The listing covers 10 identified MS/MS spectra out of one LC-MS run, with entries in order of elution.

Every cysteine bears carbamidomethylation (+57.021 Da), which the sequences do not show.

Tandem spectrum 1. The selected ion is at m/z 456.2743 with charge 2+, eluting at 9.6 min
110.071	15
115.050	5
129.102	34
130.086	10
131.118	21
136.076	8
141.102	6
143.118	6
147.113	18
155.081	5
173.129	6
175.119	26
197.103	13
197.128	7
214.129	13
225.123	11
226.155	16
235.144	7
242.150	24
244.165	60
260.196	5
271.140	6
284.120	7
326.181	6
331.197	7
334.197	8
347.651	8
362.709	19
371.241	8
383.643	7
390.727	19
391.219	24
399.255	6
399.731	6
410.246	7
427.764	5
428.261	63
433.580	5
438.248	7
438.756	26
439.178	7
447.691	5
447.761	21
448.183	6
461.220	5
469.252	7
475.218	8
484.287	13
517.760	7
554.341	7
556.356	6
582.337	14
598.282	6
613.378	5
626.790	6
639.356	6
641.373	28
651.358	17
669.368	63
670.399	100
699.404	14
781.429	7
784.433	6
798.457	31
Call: IQK(+114.04)GPVR (prob. 0.99)
Interpreted peaks:
m/z 670.40: y5
m/z 428.26: y4
m/z 798.46: y6
m/z 175.12: y1
m/z 242.15: b2
m/z 391.22: y6-NH3^2
m/z 447.76: precursor-NH3^2
m/z 484.29: b3
m/z 225.12: b2-NH3
m/z 371.24: y3
m/z 781.43: y6-NH3
m/z 399.73: y6^2

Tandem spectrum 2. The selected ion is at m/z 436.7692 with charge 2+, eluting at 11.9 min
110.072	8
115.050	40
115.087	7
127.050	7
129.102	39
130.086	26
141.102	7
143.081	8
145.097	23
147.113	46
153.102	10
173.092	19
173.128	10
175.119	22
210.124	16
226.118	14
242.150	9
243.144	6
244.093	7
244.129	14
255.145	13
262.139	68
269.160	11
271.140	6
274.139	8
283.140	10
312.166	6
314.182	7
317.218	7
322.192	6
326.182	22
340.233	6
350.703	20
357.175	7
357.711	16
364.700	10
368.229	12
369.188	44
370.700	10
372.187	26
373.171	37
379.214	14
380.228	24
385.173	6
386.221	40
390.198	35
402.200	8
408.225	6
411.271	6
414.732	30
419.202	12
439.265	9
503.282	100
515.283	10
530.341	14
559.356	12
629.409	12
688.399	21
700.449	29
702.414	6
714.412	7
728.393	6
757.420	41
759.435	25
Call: TAAVK(+114.04)LR (prob. 0.90)
Interpreted peaks:
m/z 700.45: y5
m/z 145.10: a2
m/z 175.12: y1
m/z 173.09: b2
m/z 530.34: y3
m/z 226.12: b3-H2O
m/z 244.13: b3
m/z 629.41: y4

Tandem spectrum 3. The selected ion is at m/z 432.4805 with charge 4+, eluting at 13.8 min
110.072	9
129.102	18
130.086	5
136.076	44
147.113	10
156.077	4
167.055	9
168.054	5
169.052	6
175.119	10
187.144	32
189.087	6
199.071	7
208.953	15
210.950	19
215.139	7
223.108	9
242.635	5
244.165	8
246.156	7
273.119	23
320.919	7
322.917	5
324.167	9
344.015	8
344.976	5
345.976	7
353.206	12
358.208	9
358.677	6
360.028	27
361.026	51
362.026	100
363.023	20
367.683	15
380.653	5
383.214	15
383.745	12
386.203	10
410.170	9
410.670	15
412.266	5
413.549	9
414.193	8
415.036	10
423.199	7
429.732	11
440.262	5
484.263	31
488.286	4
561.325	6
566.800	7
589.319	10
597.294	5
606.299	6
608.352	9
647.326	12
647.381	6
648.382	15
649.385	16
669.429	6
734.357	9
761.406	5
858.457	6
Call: TGNILQQNPPHDHKK (prob. 0.90)
Interpreted peaks:
m/z 273.12: b3
m/z 129.10: y1-H2O
m/z 647.33: y5-NH3
m/z 429.73: y7^2
m/z 386.20: b4
m/z 147.11: y1
m/z 358.21: a4
m/z 110.07: imm(H)
m/z 324.17: y5-NH3^2
m/z 858.46: y7
m/z 606.30: y10-NH3^2
m/z 130.09: y1-NH3
m/z 412.27: y3
m/z 761.41: y6

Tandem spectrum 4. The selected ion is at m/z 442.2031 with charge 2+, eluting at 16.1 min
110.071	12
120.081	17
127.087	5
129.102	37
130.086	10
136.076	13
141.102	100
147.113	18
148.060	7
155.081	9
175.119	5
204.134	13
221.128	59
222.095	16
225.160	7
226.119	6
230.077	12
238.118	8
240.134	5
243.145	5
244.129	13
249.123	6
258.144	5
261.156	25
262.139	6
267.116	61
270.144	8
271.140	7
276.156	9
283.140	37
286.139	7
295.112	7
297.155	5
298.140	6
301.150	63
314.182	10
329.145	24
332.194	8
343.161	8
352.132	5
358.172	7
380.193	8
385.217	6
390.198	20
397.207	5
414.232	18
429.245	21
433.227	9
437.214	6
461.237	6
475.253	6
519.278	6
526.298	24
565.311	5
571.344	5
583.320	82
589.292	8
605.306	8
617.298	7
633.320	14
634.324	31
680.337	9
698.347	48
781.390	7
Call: MYGAAK(+114.04)E (prob. 0.90)
Interpreted peaks:
m/z 267.12: a2
m/z 390.20: y2
m/z 136.08: imm(Y)
m/z 589.29: y5
m/z 148.06: y1
m/z 295.11: b2
m/z 461.24: y3
m/z 352.13: b3

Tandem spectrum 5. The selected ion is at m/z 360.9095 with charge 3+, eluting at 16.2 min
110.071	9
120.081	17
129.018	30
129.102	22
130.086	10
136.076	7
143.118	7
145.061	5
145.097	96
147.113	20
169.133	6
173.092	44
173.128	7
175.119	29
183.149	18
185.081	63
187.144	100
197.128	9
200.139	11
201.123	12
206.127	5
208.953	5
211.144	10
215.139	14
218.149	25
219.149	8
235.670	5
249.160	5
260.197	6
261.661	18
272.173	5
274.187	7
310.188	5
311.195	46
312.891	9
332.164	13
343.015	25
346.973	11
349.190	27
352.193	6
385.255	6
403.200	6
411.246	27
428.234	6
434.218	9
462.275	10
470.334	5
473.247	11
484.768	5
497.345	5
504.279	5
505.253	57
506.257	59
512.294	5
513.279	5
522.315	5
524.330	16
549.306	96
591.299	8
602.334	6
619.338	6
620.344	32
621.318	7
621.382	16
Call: SGPIKKPIIK (prob. 0.90)
Interpreted peaks:
m/z 187.14: y3^2
m/z 129.10: y1-H2O
m/z 147.11: y1
m/z 130.09: y1-NH3
m/z 312.89: y8^3
m/z 260.20: y2
m/z 145.06: b2
m/z 235.67: y4^2
m/z 470.33: y4
m/z 497.35: y9^2

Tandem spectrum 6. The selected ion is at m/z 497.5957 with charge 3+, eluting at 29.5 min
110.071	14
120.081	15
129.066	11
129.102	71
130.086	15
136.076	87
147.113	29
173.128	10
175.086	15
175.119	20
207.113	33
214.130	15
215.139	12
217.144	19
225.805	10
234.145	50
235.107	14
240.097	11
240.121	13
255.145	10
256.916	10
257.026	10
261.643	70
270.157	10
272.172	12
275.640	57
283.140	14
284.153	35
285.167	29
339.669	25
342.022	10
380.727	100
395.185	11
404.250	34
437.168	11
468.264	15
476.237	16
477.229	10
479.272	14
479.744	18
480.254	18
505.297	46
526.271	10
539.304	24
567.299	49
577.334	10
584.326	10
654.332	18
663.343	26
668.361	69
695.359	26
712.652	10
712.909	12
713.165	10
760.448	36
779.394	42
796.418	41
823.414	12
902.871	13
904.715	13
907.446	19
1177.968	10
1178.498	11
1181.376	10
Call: GRAPNAQQYTGLSK (prob. 0.99)
Interpreted peaks:
m/z 136.08: imm(Y)
m/z 129.10: y1-H2O
m/z 668.36: y6
m/z 275.64: b6-NH3^2
m/z 234.15: y2
m/z 567.30: b6
m/z 505.30: y5
m/z 779.39: y7-NH3
m/z 796.42: y7
m/z 284.15: b6^2
m/z 404.25: y4
m/z 285.17: b3
m/z 147.11: y1
m/z 695.36: b7
m/z 339.67: b7-NH3^2
m/z 539.30: a6
m/z 907.45: y8-NH3
m/z 214.13: b2
m/z 130.09: y1-NH3
m/z 283.14: int APN
m/z 240.12: b5-NH3^2
m/z 823.41: b8

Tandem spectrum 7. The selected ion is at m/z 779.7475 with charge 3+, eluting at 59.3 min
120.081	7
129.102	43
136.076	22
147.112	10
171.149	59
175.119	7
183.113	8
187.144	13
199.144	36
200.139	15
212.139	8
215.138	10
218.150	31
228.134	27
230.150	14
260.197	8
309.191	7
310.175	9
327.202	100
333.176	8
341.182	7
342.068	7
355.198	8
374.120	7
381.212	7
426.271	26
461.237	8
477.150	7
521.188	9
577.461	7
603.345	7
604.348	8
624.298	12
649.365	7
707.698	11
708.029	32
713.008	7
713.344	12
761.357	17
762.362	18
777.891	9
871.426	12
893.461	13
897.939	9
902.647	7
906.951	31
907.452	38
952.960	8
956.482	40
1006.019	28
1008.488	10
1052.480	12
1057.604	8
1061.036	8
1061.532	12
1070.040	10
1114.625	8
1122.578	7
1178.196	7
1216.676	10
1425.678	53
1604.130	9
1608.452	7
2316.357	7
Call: VVQVVASTKPYIYQHYQDAK (prob. 0.99)
Interpreted peaks:
m/z 327.20: b3
m/z 171.15: a2
m/z 1425.68: y11
m/z 129.10: y1-H2O
m/z 956.48: y16^2
m/z 907.45: y15^2 isotope
m/z 199.14: b2
m/z 906.95: y15^2
m/z 218.15: y2
m/z 1006.02: y17^2
m/z 228.13: int VQ
m/z 426.27: b4
m/z 136.08: imm(Y)
m/z 761.36: y6
m/z 200.14: y2-H2O
m/z 230.15: int TK
m/z 871.43: y14^2
m/z 624.30: y5
m/z 1052.48: y8
m/z 1061.53: y18-NH3^2
m/z 713.34: y11^2
m/z 1070.04: y18^2
m/z 147.11: y1
m/z 897.94: y15-H2O^2
m/z 310.18: b3-NH3
m/z 1061.04: y18-H2O^2
m/z 212.14: int TK-H2O
m/z 461.24: y4
m/z 333.18: y3
m/z 309.19: b3-H2O

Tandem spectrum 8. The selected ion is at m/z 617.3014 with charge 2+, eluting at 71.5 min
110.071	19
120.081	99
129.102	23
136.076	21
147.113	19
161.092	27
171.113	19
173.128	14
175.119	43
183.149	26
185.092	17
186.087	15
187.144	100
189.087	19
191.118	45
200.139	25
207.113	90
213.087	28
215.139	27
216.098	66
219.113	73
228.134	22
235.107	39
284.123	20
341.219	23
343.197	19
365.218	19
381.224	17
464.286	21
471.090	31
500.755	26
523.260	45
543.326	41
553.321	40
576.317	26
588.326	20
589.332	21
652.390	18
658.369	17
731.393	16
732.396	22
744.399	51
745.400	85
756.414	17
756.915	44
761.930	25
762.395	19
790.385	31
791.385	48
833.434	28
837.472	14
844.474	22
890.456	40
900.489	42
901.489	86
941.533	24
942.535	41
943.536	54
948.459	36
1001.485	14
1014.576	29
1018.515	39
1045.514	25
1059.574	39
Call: TSPDAWAQMVK (prob. 0.90)
Interpreted peaks:
m/z 523.26: y9^2
m/z 948.46: y8
m/z 833.43: y7
m/z 161.09: a2
m/z 576.32: y5
m/z 1045.51: y9
m/z 129.10: y1-H2O
m/z 147.11: y1
m/z 762.40: y6
m/z 189.09: b2

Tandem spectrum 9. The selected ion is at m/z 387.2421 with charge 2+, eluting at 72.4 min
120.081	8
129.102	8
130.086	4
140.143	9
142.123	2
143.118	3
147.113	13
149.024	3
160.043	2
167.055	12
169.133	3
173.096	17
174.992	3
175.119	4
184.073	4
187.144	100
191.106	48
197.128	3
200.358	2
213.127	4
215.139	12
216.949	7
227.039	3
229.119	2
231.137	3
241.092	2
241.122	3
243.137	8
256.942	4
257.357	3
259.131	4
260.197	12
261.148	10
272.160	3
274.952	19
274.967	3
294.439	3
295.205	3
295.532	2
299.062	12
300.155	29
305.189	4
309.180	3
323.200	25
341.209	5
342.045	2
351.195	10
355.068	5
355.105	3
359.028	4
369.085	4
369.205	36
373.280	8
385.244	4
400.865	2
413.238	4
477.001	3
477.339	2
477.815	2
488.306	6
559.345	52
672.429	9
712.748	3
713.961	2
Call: TLADLLK (prob. 0.99)
Interpreted peaks:
m/z 187.14: a2
m/z 559.35: y5
m/z 300.16: int LAD
m/z 147.11: y1
m/z 215.14: b2
m/z 260.20: y2
m/z 672.43: y6
m/z 373.28: y3
m/z 129.10: y1-H2O
m/z 488.31: y4
m/z 413.24: int LADL
m/z 130.09: y1-NH3
m/z 197.13: b2-H2O

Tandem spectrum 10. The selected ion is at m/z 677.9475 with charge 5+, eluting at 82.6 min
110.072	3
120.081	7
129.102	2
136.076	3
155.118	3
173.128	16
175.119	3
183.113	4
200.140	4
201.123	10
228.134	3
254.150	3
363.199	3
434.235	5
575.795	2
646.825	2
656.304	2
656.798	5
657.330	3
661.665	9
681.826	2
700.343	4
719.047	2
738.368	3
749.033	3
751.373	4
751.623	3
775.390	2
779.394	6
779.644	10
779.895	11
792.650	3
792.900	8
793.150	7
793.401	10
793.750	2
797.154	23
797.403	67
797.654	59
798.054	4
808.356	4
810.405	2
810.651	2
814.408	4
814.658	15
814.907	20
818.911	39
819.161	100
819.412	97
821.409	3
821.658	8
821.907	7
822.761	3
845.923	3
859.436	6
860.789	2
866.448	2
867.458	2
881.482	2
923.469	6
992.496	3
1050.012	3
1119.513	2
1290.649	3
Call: LSALRPLNEFFDHQK(+114.04)LSRPVDMNEATSR (prob. 0.90)
Interpreted peaks:
m/z 173.13: a2
m/z 201.12: b2
m/z 661.67: y16^3
m/z 120.08: imm(F)
m/z 859.44: y14^2
m/z 923.47: y15^2
m/z 434.24: y4
m/z 808.36: y7
m/z 183.11: b2-H2O
m/z 798.05: y19^3
m/z 738.37: y13^2
m/z 110.07: imm(H)
m/z 363.20: y3
m/z 175.12: y1
m/z 749.03: y18^3
m/z 254.15: b3-H2O
m/z 1119.51: y10
m/z 681.83: y12^2

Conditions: Sample species: Phaffia rhodozyma. The protein sample was treated with trypsin for digestion. These are HCD spectra acquired on Q Exactive HF-X.